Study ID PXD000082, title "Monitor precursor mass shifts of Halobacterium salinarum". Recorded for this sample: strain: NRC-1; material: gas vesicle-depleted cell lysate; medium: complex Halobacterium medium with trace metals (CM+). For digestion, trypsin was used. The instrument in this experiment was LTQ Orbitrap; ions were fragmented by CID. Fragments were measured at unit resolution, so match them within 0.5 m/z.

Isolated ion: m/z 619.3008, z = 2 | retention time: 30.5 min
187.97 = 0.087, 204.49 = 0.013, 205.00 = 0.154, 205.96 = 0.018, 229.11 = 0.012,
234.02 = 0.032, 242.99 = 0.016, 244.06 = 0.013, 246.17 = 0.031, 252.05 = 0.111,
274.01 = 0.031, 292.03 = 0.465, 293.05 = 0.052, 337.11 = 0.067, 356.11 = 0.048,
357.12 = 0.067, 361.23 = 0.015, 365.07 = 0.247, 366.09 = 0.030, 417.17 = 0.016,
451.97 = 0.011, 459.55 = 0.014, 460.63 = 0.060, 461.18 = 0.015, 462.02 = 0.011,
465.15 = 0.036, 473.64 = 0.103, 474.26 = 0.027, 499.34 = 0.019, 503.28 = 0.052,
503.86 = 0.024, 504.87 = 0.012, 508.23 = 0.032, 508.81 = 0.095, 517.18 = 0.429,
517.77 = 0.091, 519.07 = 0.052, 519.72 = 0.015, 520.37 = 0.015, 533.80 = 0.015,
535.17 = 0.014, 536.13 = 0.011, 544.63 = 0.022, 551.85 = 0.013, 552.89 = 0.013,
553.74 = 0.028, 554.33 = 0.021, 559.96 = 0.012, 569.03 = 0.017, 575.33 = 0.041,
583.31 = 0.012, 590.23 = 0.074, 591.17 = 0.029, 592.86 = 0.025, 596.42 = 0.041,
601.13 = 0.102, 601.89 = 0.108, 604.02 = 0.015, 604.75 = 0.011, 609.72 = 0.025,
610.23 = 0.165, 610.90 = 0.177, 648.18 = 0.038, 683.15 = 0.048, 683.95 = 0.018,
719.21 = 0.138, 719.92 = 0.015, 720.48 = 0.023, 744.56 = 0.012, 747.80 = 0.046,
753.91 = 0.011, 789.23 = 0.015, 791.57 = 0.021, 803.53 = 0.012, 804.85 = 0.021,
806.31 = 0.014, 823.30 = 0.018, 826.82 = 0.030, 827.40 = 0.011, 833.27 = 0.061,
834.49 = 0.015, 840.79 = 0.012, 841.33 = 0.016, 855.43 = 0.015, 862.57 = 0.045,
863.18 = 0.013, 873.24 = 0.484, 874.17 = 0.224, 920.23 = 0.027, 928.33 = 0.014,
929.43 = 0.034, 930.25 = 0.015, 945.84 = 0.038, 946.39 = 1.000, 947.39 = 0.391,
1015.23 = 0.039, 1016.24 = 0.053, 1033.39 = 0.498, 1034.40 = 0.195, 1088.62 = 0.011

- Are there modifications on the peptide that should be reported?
  None to report.

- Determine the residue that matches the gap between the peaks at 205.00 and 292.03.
  Difference 87.03, in line with serine (S) (residue mass 87.03).

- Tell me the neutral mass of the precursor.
  It is 1236.587 Da, since (m/z − 1.00728) × 2 gives that value.

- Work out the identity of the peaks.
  {"y1": 205.00, "y2": 292.03, "y5": 648.18, "y8": 873.24, "b3": 252.05, "b4": 365.07, "b7": 590.23, "b9": 833.27, "b10": 946.39, "b10^2": 473.64, "b11": 1033.39, "b11^2": 517.18, "y1-17": 187.97, "y2-18": 274.01, "b3-18": 234.02, "b10-17": 929.43, "a4": 337.11, "y6 or b8": 719.21, "precursor-18^2": 610.23, "b4 M+1": 366.09, "b7 M+1": 591.17, "y8 M+1": 874.17, "b10-17 M+1": 930.25, "b10 M+1": 947.39, "b11 M+1": 1034.40}

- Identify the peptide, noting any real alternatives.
  GGHIPGAENISW - 0.99